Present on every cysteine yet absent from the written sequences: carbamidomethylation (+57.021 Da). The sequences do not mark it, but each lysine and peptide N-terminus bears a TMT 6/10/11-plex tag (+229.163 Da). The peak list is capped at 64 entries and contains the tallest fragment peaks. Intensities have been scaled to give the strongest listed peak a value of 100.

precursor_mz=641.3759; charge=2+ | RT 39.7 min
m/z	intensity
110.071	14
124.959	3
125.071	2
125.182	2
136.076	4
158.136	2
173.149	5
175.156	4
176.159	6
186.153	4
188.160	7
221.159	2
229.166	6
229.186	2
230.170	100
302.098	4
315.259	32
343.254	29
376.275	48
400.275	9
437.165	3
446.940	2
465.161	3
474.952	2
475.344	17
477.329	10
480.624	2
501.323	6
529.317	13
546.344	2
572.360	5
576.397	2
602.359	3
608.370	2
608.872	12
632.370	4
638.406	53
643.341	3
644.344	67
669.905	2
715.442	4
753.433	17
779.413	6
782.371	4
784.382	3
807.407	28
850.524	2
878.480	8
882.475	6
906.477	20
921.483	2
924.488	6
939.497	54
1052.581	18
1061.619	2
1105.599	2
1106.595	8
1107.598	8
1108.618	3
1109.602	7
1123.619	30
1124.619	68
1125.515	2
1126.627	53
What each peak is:
y1 +K 376.275
y2 +V 475.344
y3 +Y 638.406
y4 +D 753.433
y5 +E 882.475
y6 +G 939.497
b1 +I 343.254
b2 +G 400.275
b3 +E 529.317
b4 +D 644.344
b5 +Y 807.407
b6 +V 906.477
y6-H2O 921.483
a1 315.259
a3 501.323
a5 779.413
a6 878.480
precursor-H2O 2+ 632.370
internal GED 302.098
internal GEDY 465.161
imm Y 136.076
whole tag 230.170
Suggested sequence: IGEDYVK [99%]
Mods: only the fixed ones
Chemical formula: C53[13C]8H98N10[15N]2O17
Monoisotopic mass: 1280.7382 Da
Error: -0.7 ppm
Intensity explained: 62%
Bonds covered: 6 of 6
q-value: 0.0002
Protein: Glycogen phosphorylase, liver form (Pygl, Q9ET01)
Protein's organism: Mus musculus
Order taken from the database: none

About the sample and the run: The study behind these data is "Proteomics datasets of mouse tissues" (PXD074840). The sample under study is from Mus musculus. Sample details: strain: C57BL/6N; sex: male and female mixed in TMT set. Peptides were generated by digestion with trypsin. MS/MS on Orbitrap Exploris 240, fragmentation by HCD.